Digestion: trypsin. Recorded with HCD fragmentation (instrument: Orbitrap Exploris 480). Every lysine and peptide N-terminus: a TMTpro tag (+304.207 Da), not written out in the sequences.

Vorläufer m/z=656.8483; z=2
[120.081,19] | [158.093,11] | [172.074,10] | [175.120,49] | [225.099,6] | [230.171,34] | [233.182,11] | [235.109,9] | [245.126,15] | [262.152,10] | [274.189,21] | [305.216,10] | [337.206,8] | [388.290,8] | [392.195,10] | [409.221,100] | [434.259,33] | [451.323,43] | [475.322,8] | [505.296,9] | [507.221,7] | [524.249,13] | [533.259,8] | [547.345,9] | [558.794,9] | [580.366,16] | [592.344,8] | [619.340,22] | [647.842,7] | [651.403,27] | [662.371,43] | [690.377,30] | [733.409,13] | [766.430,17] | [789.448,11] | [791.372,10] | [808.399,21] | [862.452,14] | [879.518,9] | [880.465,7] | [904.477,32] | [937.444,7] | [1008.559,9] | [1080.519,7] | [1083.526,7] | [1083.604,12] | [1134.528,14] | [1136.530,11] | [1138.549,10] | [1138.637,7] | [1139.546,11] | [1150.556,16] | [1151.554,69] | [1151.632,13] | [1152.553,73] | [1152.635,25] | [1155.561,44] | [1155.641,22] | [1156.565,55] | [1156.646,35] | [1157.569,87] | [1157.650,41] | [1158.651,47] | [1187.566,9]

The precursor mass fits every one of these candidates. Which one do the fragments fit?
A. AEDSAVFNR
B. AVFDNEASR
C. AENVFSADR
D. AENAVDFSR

Choose D, AENAVDFSR.

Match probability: 99%
Labelled peaks:
imm(F): 120.081
y1-NH3: 158.093
y1: 175.120
y2-NH3: 245.126
y2: 262.152
intact tag: 305.216
y3-NH3: 392.195
y3: 409.221
b2: 505.296
y4-NH3: 507.221
y4: 524.249
b3: 619.340
parent-H2O++: 647.842
b4: 690.377
b5: 789.448
y7-NH3: 791.372
y7: 808.399
b6: 904.477
y8: 937.444